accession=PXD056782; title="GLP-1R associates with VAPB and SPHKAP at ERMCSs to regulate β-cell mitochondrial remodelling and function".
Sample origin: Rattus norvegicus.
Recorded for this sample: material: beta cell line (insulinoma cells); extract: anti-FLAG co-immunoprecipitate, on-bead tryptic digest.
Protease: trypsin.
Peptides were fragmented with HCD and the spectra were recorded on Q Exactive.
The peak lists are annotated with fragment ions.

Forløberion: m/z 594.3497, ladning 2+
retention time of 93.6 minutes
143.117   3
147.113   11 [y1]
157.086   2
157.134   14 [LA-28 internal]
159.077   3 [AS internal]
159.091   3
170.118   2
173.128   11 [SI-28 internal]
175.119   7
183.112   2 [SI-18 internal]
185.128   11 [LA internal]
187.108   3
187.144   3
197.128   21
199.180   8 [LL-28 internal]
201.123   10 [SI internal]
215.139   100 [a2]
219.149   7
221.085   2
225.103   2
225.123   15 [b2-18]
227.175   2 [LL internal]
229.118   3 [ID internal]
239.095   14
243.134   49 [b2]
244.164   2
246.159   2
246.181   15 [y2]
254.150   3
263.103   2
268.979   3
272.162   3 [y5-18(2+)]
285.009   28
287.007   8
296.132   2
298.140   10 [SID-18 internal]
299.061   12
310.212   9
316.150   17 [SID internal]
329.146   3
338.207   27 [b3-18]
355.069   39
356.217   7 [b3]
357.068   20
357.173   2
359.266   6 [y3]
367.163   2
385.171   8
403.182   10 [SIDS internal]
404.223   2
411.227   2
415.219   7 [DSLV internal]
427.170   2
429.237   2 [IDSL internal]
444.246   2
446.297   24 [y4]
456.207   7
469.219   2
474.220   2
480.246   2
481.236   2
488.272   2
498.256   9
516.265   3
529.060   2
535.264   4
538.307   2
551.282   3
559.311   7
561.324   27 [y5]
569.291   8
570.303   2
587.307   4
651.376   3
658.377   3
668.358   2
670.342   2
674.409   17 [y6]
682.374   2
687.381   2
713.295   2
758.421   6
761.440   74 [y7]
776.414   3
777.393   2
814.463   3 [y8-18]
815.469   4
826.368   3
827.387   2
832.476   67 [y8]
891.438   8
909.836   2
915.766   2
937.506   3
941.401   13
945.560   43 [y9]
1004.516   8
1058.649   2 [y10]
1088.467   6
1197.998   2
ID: ELLASIDSLVK 99%
Modifications: none; Cleavages seen: 10 of 10; Protein match: Nucleotide exchange factor SIL1 (Sil1, Q6P6S4); Residues: 452-462; Protein's organism: Rattus norvegicus